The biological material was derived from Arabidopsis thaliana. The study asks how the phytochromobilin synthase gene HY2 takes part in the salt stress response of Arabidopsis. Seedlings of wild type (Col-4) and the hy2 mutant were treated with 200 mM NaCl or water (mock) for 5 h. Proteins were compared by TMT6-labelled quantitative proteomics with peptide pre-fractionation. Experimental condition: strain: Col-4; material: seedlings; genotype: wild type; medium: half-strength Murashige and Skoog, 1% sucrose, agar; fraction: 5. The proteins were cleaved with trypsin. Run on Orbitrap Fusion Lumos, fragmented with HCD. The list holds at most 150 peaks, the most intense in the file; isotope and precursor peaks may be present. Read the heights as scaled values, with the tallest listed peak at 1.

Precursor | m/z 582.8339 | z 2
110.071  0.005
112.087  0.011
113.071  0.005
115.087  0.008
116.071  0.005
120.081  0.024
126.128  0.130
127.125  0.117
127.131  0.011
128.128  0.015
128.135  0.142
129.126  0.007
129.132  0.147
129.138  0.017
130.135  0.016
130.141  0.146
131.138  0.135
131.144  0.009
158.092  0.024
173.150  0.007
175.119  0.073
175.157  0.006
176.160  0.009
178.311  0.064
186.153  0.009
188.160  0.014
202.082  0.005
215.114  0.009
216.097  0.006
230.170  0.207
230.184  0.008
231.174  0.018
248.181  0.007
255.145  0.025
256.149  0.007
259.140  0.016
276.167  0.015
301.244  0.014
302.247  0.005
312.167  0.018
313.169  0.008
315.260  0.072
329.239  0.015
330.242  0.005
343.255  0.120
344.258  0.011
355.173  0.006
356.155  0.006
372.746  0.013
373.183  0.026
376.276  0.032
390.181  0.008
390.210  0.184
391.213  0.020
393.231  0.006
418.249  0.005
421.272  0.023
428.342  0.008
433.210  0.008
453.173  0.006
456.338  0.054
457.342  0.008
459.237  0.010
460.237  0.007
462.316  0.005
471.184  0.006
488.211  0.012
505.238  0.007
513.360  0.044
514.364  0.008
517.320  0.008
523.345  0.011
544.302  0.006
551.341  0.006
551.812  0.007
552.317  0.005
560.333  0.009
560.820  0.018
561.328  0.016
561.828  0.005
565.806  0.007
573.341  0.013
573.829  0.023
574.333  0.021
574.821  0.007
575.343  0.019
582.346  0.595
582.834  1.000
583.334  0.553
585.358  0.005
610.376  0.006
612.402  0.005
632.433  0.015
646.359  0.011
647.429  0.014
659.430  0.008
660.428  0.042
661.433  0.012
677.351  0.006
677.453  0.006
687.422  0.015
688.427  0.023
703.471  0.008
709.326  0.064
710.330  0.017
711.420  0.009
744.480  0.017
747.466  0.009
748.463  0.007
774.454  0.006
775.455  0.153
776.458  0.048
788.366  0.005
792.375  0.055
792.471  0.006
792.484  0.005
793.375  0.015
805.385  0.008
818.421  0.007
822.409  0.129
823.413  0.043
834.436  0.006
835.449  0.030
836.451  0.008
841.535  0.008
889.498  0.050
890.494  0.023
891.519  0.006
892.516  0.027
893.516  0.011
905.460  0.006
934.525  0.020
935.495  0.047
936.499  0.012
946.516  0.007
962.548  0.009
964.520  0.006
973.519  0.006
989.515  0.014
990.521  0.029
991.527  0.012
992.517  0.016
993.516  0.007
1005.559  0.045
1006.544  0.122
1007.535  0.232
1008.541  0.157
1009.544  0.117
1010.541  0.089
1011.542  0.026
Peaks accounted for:
112.087,imm R-NH3
120.081,imm F
126.128,reporter ion
127.125,reporter ion
127.131,reporter ion
128.128,reporter ion
128.135,reporter ion
129.126,reporter ion
129.132,reporter ion
129.138,reporter ion
130.135,reporter ion
130.141,reporter ion
131.138,reporter ion
131.144,reporter ion
158.092,y1-NH3
175.119,y1
216.097,internal NT
230.170,intact tag
231.174,intact tag iso1
259.140,y2-NH3
276.167,y2
315.260,a1
343.255,b1
344.258,b1 iso1
373.183,y3-NH3
390.210,y3
391.213,y3 iso1
428.342,a2
433.210,internal IGFD
456.338,b2
457.342,b2 iso1
488.211,y4-NH3
505.238,y4
513.360,b3
514.364,b3 iso1
573.829,precursor-H2O^2
574.333,precursor-H2O^2 iso1
582.834,precursor^2
583.334,precursor^2 iso1
632.433,a4
660.428,b4
661.433,b4 iso1
709.326,y6
710.330,y6 iso1
747.466,a5
748.463,a5 iso1
775.455,b5
776.458,b5 iso1
805.385,y7-NH3
822.409,y7
823.413,y7 iso1
889.498,b6
890.494,b6 iso1
973.519,b7-NH3
Best match: (+229.16)-IIGFDNTR
Reliability: 99%
Calculated monoisotopic mass: 1163.6502 Da | Mass error: +2.6 ppm | Bond coverage: 7 of 7 | Precursor neutral mass: 1163.653 Da